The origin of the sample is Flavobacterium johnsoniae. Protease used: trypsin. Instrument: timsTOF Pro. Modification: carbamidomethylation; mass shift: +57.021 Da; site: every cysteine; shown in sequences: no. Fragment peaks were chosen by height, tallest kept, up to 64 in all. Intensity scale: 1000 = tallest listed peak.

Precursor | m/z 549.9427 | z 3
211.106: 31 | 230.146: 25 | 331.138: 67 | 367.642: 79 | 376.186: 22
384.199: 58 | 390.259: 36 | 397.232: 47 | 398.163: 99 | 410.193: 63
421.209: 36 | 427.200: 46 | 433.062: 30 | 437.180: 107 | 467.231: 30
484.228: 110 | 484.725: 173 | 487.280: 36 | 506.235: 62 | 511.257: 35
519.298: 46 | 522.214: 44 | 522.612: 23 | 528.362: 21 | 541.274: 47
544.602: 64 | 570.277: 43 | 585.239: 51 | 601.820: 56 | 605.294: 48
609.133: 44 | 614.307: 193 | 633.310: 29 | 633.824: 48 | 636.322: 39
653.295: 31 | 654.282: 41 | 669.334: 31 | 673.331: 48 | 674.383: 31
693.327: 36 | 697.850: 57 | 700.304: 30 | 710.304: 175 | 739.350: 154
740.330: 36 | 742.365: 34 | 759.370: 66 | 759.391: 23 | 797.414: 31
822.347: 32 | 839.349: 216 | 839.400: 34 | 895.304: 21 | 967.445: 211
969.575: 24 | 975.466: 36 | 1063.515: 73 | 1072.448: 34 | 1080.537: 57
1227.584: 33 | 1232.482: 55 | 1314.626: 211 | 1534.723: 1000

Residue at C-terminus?
Arginine, i.e. R.

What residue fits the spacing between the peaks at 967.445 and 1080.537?
The gap comes to 113.092. The residue that fits is leucine or isoleucine (L/I), residue mass 113.084.

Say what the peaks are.
467.231 y3+; 653.295 y5+; 710.304 y6+; 839.349 y7+; 967.445 y8+; 484.228 y8++; 1080.537 y9+; 1227.584 y10+; 614.307 y10++; 1314.626 y11+; 739.350 y12++; 1534.723 y13+; 421.209 b4+; 1063.515 y9-NH3+; 605.294 y10-H2O++; 511.257 int(YSFI)

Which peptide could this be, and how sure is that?
IGYSFIKEGDAYER (0.90)

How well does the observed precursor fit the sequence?
Compared with the calculated m/z (549.9386), the error amounts to +7.4 ppm.

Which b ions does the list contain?
b4.